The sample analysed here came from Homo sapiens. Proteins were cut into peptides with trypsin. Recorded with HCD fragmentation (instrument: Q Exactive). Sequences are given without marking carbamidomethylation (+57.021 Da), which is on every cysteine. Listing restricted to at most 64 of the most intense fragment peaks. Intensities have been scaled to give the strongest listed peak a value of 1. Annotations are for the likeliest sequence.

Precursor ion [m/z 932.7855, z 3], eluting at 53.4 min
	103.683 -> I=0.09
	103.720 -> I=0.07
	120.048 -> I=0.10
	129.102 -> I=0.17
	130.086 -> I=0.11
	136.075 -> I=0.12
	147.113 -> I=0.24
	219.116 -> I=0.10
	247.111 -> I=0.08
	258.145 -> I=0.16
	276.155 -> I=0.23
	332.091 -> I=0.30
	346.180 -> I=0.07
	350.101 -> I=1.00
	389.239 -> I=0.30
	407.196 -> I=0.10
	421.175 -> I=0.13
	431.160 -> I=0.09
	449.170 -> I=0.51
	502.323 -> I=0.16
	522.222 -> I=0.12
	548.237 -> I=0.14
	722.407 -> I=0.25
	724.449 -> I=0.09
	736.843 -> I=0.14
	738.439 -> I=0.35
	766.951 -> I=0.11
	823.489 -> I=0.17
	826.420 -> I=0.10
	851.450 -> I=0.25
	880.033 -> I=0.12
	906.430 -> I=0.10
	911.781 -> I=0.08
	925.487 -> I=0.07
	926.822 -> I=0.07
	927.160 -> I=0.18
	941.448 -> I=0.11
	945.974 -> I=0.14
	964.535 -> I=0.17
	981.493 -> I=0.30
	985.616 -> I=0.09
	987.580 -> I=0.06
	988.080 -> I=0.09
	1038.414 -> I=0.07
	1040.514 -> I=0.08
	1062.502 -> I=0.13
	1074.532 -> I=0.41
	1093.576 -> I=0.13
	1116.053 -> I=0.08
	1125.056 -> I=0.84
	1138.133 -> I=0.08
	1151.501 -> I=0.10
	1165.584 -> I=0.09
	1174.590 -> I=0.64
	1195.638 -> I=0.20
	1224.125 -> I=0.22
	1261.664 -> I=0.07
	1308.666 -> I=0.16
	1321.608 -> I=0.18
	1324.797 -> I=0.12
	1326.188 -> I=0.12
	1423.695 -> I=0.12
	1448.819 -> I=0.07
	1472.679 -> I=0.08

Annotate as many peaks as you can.
350.10 (b3), 1125.06 (y20++), 1174.59 (y21++), 449.17 (b4), 1074.53 (y19++), 981.49 (y18++), 389.24 (y3), 332.09 (b3-H2O), 722.41 (y6), 851.45 (y7), 147.11 (y1), 276.16 (y2), 1224.13 (y22++), 964.54 (y8), 129.10 (y1-H2O), 1308.67 (y12), 258.15 (y2-H2O), 502.32 (y4), 945.97 (y17++), 548.24 (b5), 421.18 (a4), 1093.58 (y9), 1062.50 (b9), 1423.70 (y13), 136.08 (imm(Y)), 130.09 (y1-NH3), 219.12 (int. M(ox)V-CO), 431.16 (b4-H2O), 1165.58 (y21-H2O++), 247.11 (int. M(ox)V), 1116.05 (y20-H2O++), 346.18 (int. M(ox)VV)

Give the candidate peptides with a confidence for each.
DSM(ox)VVTWARPVDDGGTEIEGYILEK
ID confidence: 0.99